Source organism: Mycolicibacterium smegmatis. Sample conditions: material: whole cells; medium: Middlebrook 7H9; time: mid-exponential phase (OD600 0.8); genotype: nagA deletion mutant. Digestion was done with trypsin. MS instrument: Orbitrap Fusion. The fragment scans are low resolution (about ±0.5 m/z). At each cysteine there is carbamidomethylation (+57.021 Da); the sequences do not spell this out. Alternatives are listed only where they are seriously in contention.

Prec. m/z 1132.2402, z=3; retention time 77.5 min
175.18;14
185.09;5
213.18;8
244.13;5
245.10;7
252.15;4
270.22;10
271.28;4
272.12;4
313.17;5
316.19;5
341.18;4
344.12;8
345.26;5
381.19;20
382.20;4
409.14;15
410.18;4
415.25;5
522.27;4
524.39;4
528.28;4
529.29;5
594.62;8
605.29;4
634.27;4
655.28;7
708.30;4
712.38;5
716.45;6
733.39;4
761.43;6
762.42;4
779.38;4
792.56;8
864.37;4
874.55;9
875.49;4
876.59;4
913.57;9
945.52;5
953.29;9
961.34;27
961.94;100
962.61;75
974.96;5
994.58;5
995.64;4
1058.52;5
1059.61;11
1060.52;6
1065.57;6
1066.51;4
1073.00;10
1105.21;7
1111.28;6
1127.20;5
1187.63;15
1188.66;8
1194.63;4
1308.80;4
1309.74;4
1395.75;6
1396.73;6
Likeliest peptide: VDGHPVGVIANQPM[Oxidation]VLSGAIDNEASDKAASFIR
Estimated probability: 99%
Could also be: none
Mods: oxidation on M14; Calculated mass: 3393.6987 Da; Cleavages seen: 15 of 32; Neutral mass: 3393.699 Da
Peak assignments: 175.18 [y1]; 522.27 [y4]; 792.56 [y7]; 994.58 [y9]; 1065.57 [y10]; 1194.63 [y11]; 712.38 [y13 2+]; 1395.75 [y27 2+]; 409.14 [b4]; 605.29 [b6]; 761.43 [b8]; 874.55 [b9]; 945.52 [b10]; 1059.61 [b11]; 1187.63 [b12]; 594.62 [b12 2+]; 716.45 [b14 2+]; 270.22 [y2-H2O]; 244.13 [a3]; 733.39 [a8]; 381.19 [b8 2+ or a4]; 410.18 [b4 13C]; 875.49 [b9 13C]; 1060.52 [b11 13C]; 1066.51 [y10 13C]; 1188.66 [b12 13C]